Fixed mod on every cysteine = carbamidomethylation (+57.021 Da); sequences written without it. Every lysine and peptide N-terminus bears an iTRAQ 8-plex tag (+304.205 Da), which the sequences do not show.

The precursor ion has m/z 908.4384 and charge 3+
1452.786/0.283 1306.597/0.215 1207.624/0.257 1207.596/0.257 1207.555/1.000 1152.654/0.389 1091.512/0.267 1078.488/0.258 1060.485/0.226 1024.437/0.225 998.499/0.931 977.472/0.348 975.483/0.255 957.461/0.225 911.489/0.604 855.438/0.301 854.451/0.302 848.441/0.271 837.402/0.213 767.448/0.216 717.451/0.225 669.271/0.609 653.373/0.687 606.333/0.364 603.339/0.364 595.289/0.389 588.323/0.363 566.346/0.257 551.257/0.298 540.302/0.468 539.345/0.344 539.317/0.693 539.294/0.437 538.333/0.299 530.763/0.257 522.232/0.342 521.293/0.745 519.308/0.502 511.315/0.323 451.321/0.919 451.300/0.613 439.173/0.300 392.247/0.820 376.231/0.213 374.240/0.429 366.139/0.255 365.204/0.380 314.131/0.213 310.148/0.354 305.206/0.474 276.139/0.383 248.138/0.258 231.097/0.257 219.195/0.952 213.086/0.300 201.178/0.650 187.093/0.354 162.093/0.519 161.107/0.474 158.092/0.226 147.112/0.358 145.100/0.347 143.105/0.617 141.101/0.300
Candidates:
  SFPPDETEVSSSSASGSNSDK [0.99]
Elemental formula: C99[13C]14H179N29[15N]2O46; Bonds covered: 11 of 20; Precursor neutral mass: 2722.293 Da; Residues whose order the peaks leave open: P3-D5, T7-E8, V9-A14, S17-N18
Fragment annotation:
  451.321 y1
  566.346 y2
  653.373 y3
  854.451 y5
  911.489 y6
  998.499 y7
  392.247 b1
  539.317 b2
  848.441 b5
  977.472 b6
  1207.596 b8
  521.293 b2-H2O
  511.315 a2
  669.271 internal-PPDETE

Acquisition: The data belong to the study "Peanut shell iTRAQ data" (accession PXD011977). The biological material was derived from Arachis hypogaea. Sample details: run type: fraction series; material: shell; extract: high-pH reversed-phase peptide fraction; itraq channels: mixed treatment conditions. Digestion protease: trypsin. Data acquired on TripleTOF 5600.